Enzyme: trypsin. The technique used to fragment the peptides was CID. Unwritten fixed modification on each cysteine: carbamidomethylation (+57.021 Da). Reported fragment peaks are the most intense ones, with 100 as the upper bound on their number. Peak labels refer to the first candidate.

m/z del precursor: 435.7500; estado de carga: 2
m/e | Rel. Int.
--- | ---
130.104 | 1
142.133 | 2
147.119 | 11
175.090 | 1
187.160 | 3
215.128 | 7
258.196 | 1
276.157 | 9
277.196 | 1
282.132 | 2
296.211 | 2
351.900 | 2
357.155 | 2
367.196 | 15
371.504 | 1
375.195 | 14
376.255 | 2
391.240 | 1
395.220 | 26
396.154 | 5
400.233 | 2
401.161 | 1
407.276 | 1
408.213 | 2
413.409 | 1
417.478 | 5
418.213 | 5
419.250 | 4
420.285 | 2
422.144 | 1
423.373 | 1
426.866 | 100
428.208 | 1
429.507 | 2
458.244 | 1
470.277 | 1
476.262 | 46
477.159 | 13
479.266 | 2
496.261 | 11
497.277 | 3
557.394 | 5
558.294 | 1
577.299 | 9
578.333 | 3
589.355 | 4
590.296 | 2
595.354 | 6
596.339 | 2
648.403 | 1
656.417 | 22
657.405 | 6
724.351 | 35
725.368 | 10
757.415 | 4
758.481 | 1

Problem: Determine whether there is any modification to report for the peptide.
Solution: Reportable modification: yes; cyclisation to pyroglutamate on the N-terminus.

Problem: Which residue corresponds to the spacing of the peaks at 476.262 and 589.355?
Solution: Gap: 113.093 | Match: leucine or isoleucine (L/I) | Residue mass: 113.084

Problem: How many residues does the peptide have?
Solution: Peptide length = 8 residues.

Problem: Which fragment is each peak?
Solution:
mz,ion
276.157,y2 +EK
476.262,y4 +TV
589.355,y5 +L
282.132,b3 +[Gln->pyro-Glu]-QGL
395.220,b4 +L
496.261,b5 +T
595.354,b6 +V
458.244,y4-H2O
479.266,b5-NH3
578.333,b6-NH3

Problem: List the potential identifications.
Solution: [Gln->pyro-Glu]-QGLLTVEK, almost certain